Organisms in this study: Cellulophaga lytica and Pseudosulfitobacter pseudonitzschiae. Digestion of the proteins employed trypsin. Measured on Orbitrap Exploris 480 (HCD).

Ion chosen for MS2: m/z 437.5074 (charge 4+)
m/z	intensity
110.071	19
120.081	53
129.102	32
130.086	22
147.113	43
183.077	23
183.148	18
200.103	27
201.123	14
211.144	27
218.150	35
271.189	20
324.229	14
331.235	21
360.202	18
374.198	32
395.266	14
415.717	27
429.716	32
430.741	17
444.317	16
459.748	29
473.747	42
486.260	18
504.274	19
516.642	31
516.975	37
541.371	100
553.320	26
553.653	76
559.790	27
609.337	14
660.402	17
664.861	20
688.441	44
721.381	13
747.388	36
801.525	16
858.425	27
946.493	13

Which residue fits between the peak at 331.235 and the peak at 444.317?
The observed gap, 113.082, agrees with the residue mass of leucine or isoleucine (L/I), 113.084.

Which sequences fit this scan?
AQDLARPGHIFPLIAK
Estimated confidence: 99%
Alternative assignments: -

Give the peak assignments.
147.113  y1
218.150  y2
331.235  y3
444.317  y4
541.371  y5
271.189  y5^2
688.441  y6
801.525  y7
660.402  y12^2
516.642  y14^3
200.103  b2
946.493  b9
473.747  b9^2
129.102  y1-H2O
130.086  y1-NH3
201.123  y2-NH3
183.077  b2-NH3
183.148  int(PL-CO)
211.144  int(PL)
324.229  int(PLI)
395.266  int(PLIA)
110.071  imm(H)
120.081  imm(F)
516.975  y14^3+i

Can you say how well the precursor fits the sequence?
The mass error is +3.7 ppm, as the calculated m/z is 437.5058.

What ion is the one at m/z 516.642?
The m/z 516.642 peak is y14^3, meaning the last 14 residues (DLARPGHIFPLIAK), charge 3+.